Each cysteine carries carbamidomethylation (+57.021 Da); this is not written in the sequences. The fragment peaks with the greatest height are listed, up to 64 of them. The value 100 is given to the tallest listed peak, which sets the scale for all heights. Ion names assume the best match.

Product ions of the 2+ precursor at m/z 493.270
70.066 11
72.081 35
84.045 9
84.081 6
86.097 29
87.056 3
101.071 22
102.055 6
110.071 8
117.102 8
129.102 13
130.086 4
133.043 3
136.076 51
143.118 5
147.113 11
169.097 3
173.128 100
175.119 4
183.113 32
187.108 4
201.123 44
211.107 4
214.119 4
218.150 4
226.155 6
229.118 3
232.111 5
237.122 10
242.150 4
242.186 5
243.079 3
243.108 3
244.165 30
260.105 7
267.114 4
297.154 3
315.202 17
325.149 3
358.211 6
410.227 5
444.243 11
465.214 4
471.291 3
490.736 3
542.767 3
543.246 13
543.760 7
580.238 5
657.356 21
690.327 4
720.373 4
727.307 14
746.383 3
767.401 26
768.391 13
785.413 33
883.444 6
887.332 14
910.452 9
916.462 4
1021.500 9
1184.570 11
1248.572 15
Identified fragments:
- 147.113: y1 +K
- 244.165: y2 +P
- 315.202: y3 +A
- 444.243: y4 +E
- 657.356: y6 +NV
- 785.413: y7 +Q
- 201.123: b2 +SL
- 129.102: y1-H2O
- 130.086: y1-NH3
- 226.155: y2-H2O
- 767.401: y7-H2O
- 768.391: y7-NH3
- 183.113: b2-H2O
- 173.128: a2
- 169.097: AP internal
- 211.107: VE-H2O internal
- 214.119: NV internal
- 229.118: VE internal
- 242.150: LQ internal
- 243.108: QN internal
- 70.066: P immonium
- 72.081: V immonium
- 84.045: E-H2O immonium
- 84.081: K-NH3 immonium
- 86.097: L/I immonium
- 87.056: N immonium
- 101.071: Q immonium
- 102.055: E immonium
Peptide: SLQNVEAPK
Estimated confidence: 0.99
Competing matches: none
Calculated mass: 984.5240 Da
Cleavages seen: 6 of 8
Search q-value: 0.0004
Residues whose order the peaks leave open: S1-L2, N4-V5

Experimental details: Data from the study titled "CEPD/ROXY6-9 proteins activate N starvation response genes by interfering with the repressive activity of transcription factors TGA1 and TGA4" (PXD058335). In terms of species, the sample is from Arabidopsis thaliana. Sample details: strain: Col-0; material: root; treatment: biotin 150 µM, 1 h; extract: streptavidin pull-down of biotinylated proteins. The protein sample was treated with trypsin for digestion. Instrument = Q Exactive HF. Fragment peaks have been charge-reduced to 1+ wherever their charge could be determined.